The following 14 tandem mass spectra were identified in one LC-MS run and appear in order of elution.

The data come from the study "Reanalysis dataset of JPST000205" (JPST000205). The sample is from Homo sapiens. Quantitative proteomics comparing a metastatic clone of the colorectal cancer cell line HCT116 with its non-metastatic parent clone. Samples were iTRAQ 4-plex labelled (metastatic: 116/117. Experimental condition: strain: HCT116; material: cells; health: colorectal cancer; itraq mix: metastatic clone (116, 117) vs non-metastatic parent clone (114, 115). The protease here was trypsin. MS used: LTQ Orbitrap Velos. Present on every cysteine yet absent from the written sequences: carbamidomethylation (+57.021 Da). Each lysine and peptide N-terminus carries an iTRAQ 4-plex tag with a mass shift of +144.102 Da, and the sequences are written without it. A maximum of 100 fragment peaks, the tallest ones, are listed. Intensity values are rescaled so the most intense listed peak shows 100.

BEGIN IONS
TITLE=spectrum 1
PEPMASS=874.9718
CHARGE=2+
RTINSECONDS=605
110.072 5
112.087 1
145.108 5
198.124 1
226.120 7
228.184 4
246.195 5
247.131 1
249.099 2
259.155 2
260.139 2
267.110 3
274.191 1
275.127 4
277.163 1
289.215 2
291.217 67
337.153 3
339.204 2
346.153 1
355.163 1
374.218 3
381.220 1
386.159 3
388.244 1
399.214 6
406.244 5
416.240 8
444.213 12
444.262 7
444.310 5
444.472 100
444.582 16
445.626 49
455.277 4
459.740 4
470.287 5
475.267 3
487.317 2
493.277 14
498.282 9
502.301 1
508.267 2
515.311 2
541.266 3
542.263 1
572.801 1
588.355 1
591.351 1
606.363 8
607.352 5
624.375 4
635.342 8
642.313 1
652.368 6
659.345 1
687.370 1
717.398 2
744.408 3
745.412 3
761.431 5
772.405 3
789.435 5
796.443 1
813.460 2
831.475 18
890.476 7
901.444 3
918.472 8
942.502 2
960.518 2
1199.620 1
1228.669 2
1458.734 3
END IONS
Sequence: DRVHHEPQLSDK
Est. probability: 99%
Protein match: Calumenin (CALU, O43852)
Organism: Homo sapiens
Order not shown by the fragments: none
Fragment annotation: imm H (110.072), imm R-NH3 (112.087), internal-PQ-CO (198.124), internal-PQ (226.120), internal-HH-CO (247.131), internal-HE-H2O (249.099), b(1) (260.139), internal-HE (267.110), y(1)-NH3 (274.191), internal-HH (275.127), y(1) (291.217), internal-EPQ-H2O (337.153), internal-PQL (339.204), internal-EPQ (355.163), a(2) (388.244), b(2)-NH3 (399.214), y(2) (406.244), b(2) (416.240), internal-QLSD (444.213), b(6)^2+ (459.740), y(3)-H2O (475.267), a(3) (487.317), y(3) (493.277), b(3)-NH3 (498.282), b(7)^2+ (508.267), b(3) (515.311), internal-PQLSD (541.266), y(4)-H2O (588.355), y(4) (606.363), a(4) (624.375), b(4)-NH3 (635.342), b(4) (652.368), y(5)-NH3 (717.398), y(11)^2+ (745.412), a(5) (761.431), b(5)-NH3 (772.405), b(5) (789.435), y(6)-H2O (813.460), y(6) (831.475), a(6) (890.476), b(6)-NH3 (901.444), b(6) (918.472), y(7)-H2O (942.502), y(7) (960.518), b(11) (1458.734)

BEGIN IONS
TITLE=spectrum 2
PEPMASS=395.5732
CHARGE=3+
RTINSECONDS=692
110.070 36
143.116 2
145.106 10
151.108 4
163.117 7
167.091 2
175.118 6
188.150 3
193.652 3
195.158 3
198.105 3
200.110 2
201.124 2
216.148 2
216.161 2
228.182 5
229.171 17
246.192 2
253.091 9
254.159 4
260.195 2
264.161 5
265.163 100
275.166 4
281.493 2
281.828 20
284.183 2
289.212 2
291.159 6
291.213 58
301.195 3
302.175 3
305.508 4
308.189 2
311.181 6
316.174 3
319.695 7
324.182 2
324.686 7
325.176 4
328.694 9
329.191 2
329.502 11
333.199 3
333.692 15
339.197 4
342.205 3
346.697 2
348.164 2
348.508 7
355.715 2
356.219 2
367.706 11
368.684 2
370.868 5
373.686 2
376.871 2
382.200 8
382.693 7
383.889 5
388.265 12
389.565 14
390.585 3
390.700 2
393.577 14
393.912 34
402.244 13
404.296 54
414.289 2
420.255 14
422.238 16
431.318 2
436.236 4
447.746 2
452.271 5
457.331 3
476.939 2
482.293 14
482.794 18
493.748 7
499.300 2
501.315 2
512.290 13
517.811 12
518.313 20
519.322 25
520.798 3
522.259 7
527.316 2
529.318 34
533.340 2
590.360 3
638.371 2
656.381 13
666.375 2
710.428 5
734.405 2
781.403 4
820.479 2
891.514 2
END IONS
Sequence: RLDHDLK
Est. probability: 99%
Protein match: Armadillo repeat-containing protein 8 (ARMC8, Q8IUR7)
Organism: Homo sapiens
Order not shown by the fragments: none
Fragment annotation: imm H (110.070), b(1)^2+ (151.108), internal-DH (253.091), b(3)^2+ (265.163), y(1) (291.213), b(4)-H2O^2+ (324.686), b(4)-NH3^2+ (325.176), y(4)^2+ (328.694), b(4)^2+ (333.692), b(5)-H2O^2+ (382.200), b(5)-NH3^2+ (382.693), parent-H2O^3+ (389.565), y(2) (404.296), b(2) (414.289), b(6)^2+ (447.746), y(3)-H2O (501.315), b(3)-NH3 (512.290), y(3) (519.322), b(3) (529.318), y(4)-H2O (638.371), y(4) (656.381), b(4) (666.375), b(5) (781.403)

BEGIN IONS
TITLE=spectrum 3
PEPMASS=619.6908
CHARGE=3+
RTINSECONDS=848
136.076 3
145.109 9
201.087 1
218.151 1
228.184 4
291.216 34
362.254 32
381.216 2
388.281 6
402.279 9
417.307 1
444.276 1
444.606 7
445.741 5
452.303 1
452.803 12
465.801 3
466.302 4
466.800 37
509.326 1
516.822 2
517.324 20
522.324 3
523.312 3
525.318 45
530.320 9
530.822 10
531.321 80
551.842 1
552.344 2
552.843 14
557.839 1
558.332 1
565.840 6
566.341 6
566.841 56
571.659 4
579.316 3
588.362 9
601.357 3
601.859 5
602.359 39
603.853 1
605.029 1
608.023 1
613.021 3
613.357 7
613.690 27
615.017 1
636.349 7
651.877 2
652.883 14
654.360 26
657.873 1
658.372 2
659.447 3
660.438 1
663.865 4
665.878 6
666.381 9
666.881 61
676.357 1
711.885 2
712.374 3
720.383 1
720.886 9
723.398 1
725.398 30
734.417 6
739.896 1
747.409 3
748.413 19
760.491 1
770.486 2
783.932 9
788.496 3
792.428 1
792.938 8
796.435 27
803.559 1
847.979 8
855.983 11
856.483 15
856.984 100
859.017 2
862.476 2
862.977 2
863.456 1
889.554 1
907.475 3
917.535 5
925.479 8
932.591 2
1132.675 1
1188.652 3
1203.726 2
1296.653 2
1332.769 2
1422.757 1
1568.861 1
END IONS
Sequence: KNKEEAAEYAK
Est. probability: 99%
Protein match: Small ribosomal subunit protein eS6 (RPS6, P62753)
Organism: Homo sapiens
Order not shown by the fragments: none
Fragment annotation: imm Y (136.076), whole tag (145.109), internal-EA (201.087), y(1) (291.216), y(2) (362.254), b(3)^2+ (402.279), b(1) (417.307), b(4)^2+ (466.800), y(3) (525.318), b(5)^2+ (531.321), b(6)-H2O^2+ (557.839), b(6)-NH3^2+ (558.332), b(6)^2+ (566.841), b(7)^2+ (602.359), parent-H2O^3+ (613.690), y(4)-H2O (636.349), y(4) (654.360), b(8)-H2O^2+ (657.873), b(8)-NH3^2+ (658.372), y(9)^2+ (663.865), b(8)^2+ (666.881), y(10)-H2O^2+ (711.885), y(10)-NH3^2+ (712.374), y(10)^2+ (720.886), y(5) (725.398), b(9)-NH3^2+ (739.896), b(9)^2+ (748.413), b(10)^2+ (783.932), y(6) (796.435), y(7)-H2O (907.475), y(7) (925.479), b(4) (932.591), b(6) (1132.675), y(10)-H2O (1422.757)

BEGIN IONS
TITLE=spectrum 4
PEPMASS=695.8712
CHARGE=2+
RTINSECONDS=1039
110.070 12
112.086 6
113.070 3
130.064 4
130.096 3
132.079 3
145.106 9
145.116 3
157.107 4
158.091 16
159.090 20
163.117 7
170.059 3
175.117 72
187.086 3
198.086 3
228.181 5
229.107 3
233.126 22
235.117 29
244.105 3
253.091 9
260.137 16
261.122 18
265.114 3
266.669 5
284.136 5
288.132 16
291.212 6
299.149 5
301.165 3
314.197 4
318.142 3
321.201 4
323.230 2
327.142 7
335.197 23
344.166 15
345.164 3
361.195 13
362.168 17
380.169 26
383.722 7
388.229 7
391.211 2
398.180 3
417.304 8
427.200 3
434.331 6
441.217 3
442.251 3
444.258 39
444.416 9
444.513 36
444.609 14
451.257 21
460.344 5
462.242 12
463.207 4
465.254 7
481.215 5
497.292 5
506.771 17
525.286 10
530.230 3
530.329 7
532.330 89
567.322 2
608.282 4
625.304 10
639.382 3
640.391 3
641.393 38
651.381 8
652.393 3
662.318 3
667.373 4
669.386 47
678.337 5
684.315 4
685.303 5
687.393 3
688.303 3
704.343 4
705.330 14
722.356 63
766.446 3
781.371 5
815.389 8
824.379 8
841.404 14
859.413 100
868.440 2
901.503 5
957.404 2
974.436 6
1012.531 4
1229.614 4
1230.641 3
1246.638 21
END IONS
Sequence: KDHPYTWR
Est. probability: 99%
Protein match: Protein phosphatase methylesterase 1 (PPME1, Q9Y570)
Organism: Homo sapiens
Order not shown by the fragments: none
Fragment annotation: imm H (110.070), imm R-NH3 (112.086), y(1)-H2O (157.107), y(1)-NH3 (158.091), imm W (159.090), y(1) (175.117), internal-PY-CO (233.126), internal-HP (235.117), internal-DH (253.091), internal-TW-CO (260.137), internal-PY (261.122), internal-YT (265.114), internal-TW (288.132), y(2)-NH3 (344.166), y(2) (361.195), internal-PYT (362.168), b(4)^2+ (383.722), internal-HPY (398.180), b(1) (417.304), y(3) (462.242), b(5)^2+ (465.254), b(6)-H2O^2+ (506.771), b(2) (532.330), y(4)-NH3 (608.282), y(4) (625.304), a(3) (641.393), b(3)-H2O (651.381), b(3) (669.386), y(5)-H2O (704.343), y(5)-NH3 (705.330), y(5) (722.356), y(6)-H2O (841.404), y(6) (859.413), y(7)-NH3 (957.404), y(7) (974.436), b(6)-H2O (1012.531)

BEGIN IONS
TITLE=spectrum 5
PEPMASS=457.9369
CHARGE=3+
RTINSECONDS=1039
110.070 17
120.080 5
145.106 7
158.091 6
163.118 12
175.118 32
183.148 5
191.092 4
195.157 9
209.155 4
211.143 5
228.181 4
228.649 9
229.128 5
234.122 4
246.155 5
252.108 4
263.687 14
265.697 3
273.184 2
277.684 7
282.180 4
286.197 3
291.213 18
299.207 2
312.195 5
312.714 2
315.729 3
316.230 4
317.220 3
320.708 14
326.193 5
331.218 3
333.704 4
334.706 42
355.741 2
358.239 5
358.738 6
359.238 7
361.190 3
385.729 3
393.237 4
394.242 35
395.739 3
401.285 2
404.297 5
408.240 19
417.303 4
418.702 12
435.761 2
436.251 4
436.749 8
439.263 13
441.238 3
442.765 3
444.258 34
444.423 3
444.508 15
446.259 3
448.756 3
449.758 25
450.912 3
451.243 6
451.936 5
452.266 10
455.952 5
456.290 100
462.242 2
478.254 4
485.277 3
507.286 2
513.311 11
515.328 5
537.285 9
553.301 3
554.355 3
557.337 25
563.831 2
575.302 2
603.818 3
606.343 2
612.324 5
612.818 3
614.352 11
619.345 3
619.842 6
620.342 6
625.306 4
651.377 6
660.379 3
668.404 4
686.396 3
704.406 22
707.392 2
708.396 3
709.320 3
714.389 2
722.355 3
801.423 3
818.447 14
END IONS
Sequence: KHNFTPLAR
Est. probability: 90%
Protein match: 3-ketoacyl-CoA thiolase, mitochondrial (ACAA2, P42765)
Organism: Homo sapiens
Order not shown by the fragments: none
Fragment annotation: imm H (110.070), imm F (120.080), y(1)-NH3 (158.091), y(1) (175.118), internal-PL-CO (183.148), b(1)^2+ (209.155), internal-PL (211.143), y(4)^2+ (228.649), y(2)-NH3 (229.128), y(2) (246.155), internal-HN (252.108), b(2)^2+ (277.684), internal-PLA (282.180), b(3)-NH3^2+ (326.193), b(3)^2+ (334.706), y(3) (359.238), b(4)^2+ (408.240), b(1) (417.303), y(4)-NH3 (439.263), b(5)-H2O^2+ (449.758), parent-H2O^3+ (451.936), parent-NH3^3+ (452.266), y(4) (456.290), y(8)^2+ (478.254), b(6)^2+ (507.286), y(5) (557.337), b(7)^2+ (563.831), b(3)-NH3 (651.377), b(3) (668.404), y(6)-H2O (686.396), y(6) (704.406), y(7)-NH3 (801.423), y(7) (818.447)

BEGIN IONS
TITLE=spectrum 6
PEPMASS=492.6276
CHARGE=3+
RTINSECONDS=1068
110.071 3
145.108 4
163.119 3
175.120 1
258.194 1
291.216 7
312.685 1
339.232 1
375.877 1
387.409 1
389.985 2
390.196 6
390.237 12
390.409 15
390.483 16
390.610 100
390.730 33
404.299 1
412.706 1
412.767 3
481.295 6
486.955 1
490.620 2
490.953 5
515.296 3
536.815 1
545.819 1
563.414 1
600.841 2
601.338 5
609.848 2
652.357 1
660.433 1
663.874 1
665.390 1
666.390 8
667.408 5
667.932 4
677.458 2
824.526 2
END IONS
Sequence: IQEHFNKK
Est. probability: 99%
Order not shown by the fragments: none
Fragment annotation: imm H (110.071), b(1) (258.194), y(1) (291.216), y(3)^2+ (339.232), y(4)^2+ (412.767), y(5)^2+ (481.295), parent-NH3^3+ (486.955), b(3) (515.296), y(6)-H2O^2+ (536.815), y(6)^2+ (545.819), y(2) (563.414), y(7)-H2O^2+ (600.841), y(7)-NH3^2+ (601.338), y(7)^2+ (609.848), b(4) (652.357), y(3)-NH3 (660.433), y(3) (677.458), y(4) (824.526)

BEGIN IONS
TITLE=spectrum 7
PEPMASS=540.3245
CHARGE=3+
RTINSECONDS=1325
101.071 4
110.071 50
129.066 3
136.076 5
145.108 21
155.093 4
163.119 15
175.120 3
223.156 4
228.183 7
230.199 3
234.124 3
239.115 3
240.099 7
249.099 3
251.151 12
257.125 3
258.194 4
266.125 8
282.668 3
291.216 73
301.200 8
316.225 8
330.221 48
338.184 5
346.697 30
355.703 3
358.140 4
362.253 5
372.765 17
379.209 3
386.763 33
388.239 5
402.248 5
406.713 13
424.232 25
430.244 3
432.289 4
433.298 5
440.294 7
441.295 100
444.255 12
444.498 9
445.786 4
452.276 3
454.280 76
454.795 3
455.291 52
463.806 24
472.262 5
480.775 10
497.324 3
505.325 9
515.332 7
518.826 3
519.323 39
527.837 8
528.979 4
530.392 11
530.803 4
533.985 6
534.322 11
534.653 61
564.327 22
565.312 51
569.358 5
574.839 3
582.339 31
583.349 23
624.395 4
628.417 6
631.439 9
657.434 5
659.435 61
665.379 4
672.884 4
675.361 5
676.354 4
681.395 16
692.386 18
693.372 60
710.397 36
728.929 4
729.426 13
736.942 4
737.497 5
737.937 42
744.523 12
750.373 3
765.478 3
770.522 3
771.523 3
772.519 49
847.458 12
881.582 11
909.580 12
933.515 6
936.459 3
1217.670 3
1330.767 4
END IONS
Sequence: IKELHQQYK
Est. probability: 99%
Protein match: Lysine-specific histone demethylase 1A (KDM1A, O60341)
Organism: Homo sapiens
Order not shown by the fragments: none
Fragment annotation: imm Q (101.071), imm H (110.071), imm Y (136.076), whole tag (145.108), internal-LH-CO (223.156), a(1) (230.199), internal-LH (251.151), internal-QQ (257.125), b(1) (258.194), internal-HQ (266.125), y(1) (291.216), b(3)^2+ (330.221), y(4)^2+ (355.703), internal-LHQ (379.209), b(4)^2+ (386.763), internal-KE (402.248), y(5)^2+ (424.232), y(2) (454.280), b(5)^2+ (455.291), y(6)-NH3^2+ (472.262), y(6)^2+ (480.775), internal-KEL-H2O (497.324), internal-KEL (515.332), b(6)^2+ (519.323), b(2) (530.392), parent-H2O^3+ (534.322), parent-NH3^3+ (534.653), y(3)-H2O (564.327), y(3)-NH3 (565.312), b(7)-NH3^2+ (574.839), y(3) (582.339), b(7)^2+ (583.349), a(3) (631.439), b(3) (659.435), y(8)-NH3^2+ (672.884), y(8)^2+ (681.395), y(4)-H2O (692.386), y(4)-NH3 (693.372), y(4) (710.397), a(4) (744.523), b(4) (772.519), y(5) (847.458), a(5) (881.582), b(5) (909.580)

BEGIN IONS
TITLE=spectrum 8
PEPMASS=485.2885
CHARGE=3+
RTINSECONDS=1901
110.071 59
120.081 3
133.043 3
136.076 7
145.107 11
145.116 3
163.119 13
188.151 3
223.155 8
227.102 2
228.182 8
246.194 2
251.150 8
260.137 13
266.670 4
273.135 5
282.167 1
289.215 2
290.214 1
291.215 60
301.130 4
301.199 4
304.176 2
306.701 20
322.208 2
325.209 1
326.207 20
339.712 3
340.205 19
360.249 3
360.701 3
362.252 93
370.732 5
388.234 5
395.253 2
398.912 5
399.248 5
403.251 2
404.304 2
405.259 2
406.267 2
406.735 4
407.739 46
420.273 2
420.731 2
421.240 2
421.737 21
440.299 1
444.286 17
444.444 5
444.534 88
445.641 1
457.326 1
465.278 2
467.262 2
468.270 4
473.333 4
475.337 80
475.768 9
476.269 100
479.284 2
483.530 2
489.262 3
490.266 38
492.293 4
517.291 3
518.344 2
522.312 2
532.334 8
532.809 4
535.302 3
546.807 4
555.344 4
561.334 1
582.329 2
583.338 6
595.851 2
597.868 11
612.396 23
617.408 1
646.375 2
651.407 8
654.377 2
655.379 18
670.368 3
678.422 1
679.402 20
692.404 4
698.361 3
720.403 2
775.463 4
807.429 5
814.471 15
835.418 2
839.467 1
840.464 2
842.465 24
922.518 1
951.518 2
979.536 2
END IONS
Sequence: DKFYHLAK
Est. probability: 99%
Protein match: pre-rRNA 2'-O-ribose RNA methyltransferase FTSJ3 (FTSJ3, Q8IY81)
Organism: Homo sapiens
Order not shown by the fragments: none
Fragment annotation: imm H (110.071), imm F (120.081), imm Y (136.076), internal-HL-CO (223.155), internal-HL (251.150), b(1) (260.137), b(2)^2+ (266.670), internal-YH-CO (273.135), y(1) (291.215), internal-YH (301.130), y(4)^2+ (306.701), b(3)^2+ (340.205), y(2) (362.252), y(5)^2+ (388.234), y(7)^3+ (398.912), y(7)^3+ M+1 (399.248), internal-KF (420.273), b(4)^2+ (421.737), y(3)-H2O (457.326), y(3) (475.337), parent-H2O^3+ (479.284), b(5)^2+ (490.266), b(2) (532.334), b(6)^2+ (546.807), b(7)^2+ (582.329), internal-KFY (583.338), y(7)^2+ (597.868), y(4) (612.396), a(3) (651.407), b(3) (679.402), y(5) (775.463), a(4) (814.471), b(4) (842.465)

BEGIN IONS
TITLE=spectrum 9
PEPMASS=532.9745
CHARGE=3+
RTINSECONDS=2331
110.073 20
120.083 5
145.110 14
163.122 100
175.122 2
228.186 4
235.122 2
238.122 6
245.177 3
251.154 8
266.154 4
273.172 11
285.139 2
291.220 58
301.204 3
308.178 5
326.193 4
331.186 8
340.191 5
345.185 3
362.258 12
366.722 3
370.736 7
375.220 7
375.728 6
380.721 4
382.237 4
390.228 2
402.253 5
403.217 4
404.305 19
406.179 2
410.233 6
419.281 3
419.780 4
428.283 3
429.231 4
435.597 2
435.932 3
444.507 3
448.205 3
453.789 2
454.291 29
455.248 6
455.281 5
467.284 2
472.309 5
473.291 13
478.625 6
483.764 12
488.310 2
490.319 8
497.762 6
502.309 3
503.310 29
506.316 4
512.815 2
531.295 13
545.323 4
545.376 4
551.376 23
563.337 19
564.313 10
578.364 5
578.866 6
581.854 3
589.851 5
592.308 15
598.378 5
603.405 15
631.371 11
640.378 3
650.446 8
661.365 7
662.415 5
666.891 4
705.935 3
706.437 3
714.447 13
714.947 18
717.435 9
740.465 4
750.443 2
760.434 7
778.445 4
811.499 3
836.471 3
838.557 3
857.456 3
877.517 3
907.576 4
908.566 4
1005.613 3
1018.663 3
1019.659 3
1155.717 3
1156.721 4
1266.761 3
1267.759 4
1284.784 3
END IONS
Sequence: YFHPPAHLQAK
Est. probability: 90%
Order not shown by the fragments: none
Fragment annotation: imm H (110.073), imm F (120.083), whole tag (145.110), internal-PPA (266.154), y(1) (291.220), b(1) (308.178), b(4)^2+ (345.185), y(2) (362.258), y(5)^2+ (370.736), internal-HPPA (403.217), b(6)^2+ (429.231), b(2) (455.248), y(3)-H2O (472.309), y(3)-NH3 (473.291), y(3) (490.319), b(7)^2+ (497.762), y(8)^2+ (503.310), a(3) (564.313), b(3) (592.308), y(4) (603.405), y(5) (740.465), y(6) (811.499), b(6) (857.456), y(7) (908.566), y(8) (1005.613)

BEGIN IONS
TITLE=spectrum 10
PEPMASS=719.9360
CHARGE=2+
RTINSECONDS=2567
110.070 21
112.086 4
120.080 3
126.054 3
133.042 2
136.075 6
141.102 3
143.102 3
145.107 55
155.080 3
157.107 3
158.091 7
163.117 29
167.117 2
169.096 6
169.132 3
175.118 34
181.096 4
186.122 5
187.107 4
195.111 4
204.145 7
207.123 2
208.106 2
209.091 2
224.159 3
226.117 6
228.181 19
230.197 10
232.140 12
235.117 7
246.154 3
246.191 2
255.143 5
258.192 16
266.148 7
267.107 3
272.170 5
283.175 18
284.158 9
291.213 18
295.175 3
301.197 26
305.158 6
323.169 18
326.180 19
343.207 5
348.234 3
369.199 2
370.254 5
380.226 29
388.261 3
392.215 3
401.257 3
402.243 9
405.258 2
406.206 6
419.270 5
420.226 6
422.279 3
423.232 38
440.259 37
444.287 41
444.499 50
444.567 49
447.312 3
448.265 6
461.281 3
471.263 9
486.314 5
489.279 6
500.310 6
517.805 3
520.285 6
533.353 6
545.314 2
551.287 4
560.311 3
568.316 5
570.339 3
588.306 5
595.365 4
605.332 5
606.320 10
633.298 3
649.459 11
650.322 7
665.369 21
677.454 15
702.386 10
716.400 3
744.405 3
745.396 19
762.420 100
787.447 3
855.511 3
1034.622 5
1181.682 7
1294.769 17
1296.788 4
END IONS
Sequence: LFKPPQPPAR
Est. probability: 99%
Protein match: Eukaryotic translation initiation factor 3 subunit H (EIF3H, O15372)
Organism: Homo sapiens
Order not shown by the fragments: none
Fragment annotation: imm R-NH3 (112.086), imm F (120.080), whole tag (145.107), y(1)-H2O (157.107), y(1)-NH3 (158.091), y(1) (175.118), a(1) (230.197), y(2) (246.154), b(1) (258.192), internal-PPA (266.148), internal-PPQ (323.169), y(3)-NH3 (326.180), y(3) (343.207), b(2) (405.258), y(4)-NH3 (423.232), y(4) (440.259), b(6)^2+ (500.310), y(5)-NH3 (551.287), y(5) (568.316), internal-PPQPPA (588.306), internal-KPPQ (595.365), a(3) (649.459), y(6) (665.369), b(3) (677.454), y(7)-NH3 (745.396), y(7) (762.420), y(8) (1034.622), y(9) (1181.682)

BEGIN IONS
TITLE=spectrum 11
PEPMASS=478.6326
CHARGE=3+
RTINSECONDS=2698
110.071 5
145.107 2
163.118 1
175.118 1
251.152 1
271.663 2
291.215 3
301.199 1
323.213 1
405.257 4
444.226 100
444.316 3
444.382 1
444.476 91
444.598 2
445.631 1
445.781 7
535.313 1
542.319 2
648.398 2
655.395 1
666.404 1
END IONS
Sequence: HLASLLLHNK
Est. probability: 90%
Protein match: DDB1- and CUL4-associated factor 1 (DCAF1, Q9Y4B6)
Organism: Homo sapiens
Order not shown by the fragments: H1-L5
Fragment annotation: imm H (110.071), y(3)^2+ (271.663), y(1) (291.215), y(2) (405.257), b(4)-H2O (535.313), y(3) (542.319), b(5)-H2O (648.398), y(4) (655.395), b(5) (666.404)

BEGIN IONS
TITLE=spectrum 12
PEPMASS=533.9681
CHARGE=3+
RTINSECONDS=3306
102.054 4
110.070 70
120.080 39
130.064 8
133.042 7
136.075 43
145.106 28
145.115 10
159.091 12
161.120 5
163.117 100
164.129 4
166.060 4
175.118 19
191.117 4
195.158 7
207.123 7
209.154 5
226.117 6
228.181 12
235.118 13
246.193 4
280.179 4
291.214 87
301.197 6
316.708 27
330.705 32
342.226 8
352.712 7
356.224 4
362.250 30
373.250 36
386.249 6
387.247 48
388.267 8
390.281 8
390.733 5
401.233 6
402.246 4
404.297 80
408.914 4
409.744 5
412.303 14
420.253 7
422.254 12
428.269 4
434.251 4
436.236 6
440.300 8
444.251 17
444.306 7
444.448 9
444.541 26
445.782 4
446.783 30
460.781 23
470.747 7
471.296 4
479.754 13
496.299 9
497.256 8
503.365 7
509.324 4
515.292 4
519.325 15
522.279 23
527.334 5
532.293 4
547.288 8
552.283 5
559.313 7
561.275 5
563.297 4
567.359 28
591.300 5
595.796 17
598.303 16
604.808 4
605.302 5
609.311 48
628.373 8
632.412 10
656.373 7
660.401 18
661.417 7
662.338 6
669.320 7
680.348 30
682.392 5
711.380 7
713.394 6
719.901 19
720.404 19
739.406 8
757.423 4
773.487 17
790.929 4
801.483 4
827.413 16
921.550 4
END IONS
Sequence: KGWLFASCAK
Est. probability: 90%
Protein match: Transducin beta-like protein 3 (TBL3, Q12788)
Organism: Homo sapiens
Order not shown by the fragments: G2-W3
Fragment annotation: imm F (120.080), imm C(cam) (133.042), imm W (159.091), b(1)^2+ (209.154), y(1) (291.214), b(3)^2+ (330.705), y(2) (362.250), b(4)^2+ (387.247), b(5)^2+ (460.781), b(6)^2+ (496.299), y(3) (522.279), y(4)-H2O (591.300), y(4) (609.311), a(3) (632.412), b(3) (660.401), y(5)-H2O (662.338), y(5) (680.348), b(4) (773.487), y(6) (827.413)

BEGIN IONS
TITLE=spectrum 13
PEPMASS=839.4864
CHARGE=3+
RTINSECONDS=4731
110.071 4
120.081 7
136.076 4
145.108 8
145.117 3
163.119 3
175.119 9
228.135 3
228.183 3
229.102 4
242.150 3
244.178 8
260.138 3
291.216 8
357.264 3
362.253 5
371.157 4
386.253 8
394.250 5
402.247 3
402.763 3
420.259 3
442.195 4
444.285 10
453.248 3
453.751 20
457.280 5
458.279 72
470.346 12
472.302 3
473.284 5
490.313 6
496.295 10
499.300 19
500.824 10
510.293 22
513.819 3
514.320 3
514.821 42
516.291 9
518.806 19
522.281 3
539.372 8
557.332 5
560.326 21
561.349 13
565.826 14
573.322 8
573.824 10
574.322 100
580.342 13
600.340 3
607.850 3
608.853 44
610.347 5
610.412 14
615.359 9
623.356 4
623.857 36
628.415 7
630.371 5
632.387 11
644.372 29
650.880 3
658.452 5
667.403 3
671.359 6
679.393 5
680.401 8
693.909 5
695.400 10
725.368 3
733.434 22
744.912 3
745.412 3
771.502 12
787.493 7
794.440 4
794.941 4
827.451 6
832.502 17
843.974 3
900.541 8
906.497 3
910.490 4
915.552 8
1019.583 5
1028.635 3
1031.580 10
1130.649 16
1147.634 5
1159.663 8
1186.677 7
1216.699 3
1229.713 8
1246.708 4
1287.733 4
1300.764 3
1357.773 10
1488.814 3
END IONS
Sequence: KLQEQLMGAVVMEKPNIR
Est. probability: 99%
Protein match: Vacuolar protein sorting-associated protein 4A (VPS4A, Q9UN37)
Organism: Homo sapiens
Order not shown by the fragments: K1-Q3, N16-I17
Fragment annotation: y(1) (175.119), internal-NI (228.135), internal-LQ (242.150), y(5)^2+ (386.253), b(4)^2+ (394.250), y(3) (402.247), b(5)^2+ (458.279), y(4) (499.300), b(6)^2+ (514.821), y(7)^2+ (516.291), y(8)^2+ (565.826), b(7)^2+ (580.342), b(8)-NH3^2+ (600.340), b(8)^2+ (608.853), y(9)^2+ (615.359), b(9)^2+ (644.372), y(10)^2+ (650.880), b(3) (658.452), y(11)^2+ (679.393), b(10)^2+ (693.909), y(12)^2+ (744.912), y(12)^2+ M+1 (745.412), y(5) (771.502), b(4) (787.493), y(6) (900.541), b(5) (915.552), b(6) (1028.635), y(7) (1031.580), y(8) (1130.649), b(8) (1216.699), y(9) (1229.713), b(9) (1287.733), y(10) (1300.764), y(11) (1357.773), y(12) (1488.814)

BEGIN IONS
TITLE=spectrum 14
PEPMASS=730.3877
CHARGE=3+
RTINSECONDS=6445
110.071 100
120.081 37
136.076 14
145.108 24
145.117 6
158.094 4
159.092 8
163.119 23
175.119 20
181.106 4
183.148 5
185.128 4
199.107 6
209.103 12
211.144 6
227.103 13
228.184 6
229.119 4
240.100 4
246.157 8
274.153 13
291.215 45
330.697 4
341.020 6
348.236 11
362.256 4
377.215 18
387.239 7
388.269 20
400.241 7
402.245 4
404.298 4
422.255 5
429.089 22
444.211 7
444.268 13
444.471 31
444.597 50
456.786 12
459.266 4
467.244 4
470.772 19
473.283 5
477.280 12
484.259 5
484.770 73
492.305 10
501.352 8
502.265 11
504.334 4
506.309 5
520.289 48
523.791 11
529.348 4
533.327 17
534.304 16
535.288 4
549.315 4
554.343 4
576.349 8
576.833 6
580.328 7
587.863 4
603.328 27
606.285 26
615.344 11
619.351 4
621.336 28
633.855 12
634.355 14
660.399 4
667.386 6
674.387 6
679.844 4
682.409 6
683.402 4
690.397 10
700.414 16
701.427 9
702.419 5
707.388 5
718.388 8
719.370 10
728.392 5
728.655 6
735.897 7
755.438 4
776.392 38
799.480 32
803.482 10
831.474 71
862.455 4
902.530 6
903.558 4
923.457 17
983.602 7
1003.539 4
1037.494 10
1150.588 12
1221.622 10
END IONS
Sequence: ELFSPLHALNFGIGGDTTR
Est. probability: 99%
Protein match: Platelet-activating factor acetylhydrolase IB subunit alpha2 (PAFAH1B2, P68402)
Organism: Homo sapiens
Order not shown by the fragments: G14-D16
Fragment annotation: imm H (110.071), imm F (120.081), whole tag (145.108), y(1)-NH3 (158.094), y(1) (175.119), internal-PL-CO (183.148), internal-AL (185.128), internal-HA (209.103), internal-PL (211.144), a(1) (246.157), b(1) (274.153), y(3) (377.215), b(2) (387.239), b(7)^2+ (484.770), a(3) (506.309), b(8)^2+ (520.289), b(3) (534.304), b(9)^2+ (576.833), b(4)-H2O (603.328), y(6) (606.285), b(4) (621.336), b(10)^2+ (633.855), b(10)^2+ M+1 (634.355), y(13)^2+ (679.844), a(5) (690.397), b(11)^2+ (707.388), b(5) (718.388), y(7) (719.370), b(12)^2+ (735.897), y(8) (776.392), a(6) (803.482), b(6) (831.474), y(9) (923.457), y(10) (1037.494), y(11) (1150.588), y(12) (1221.622)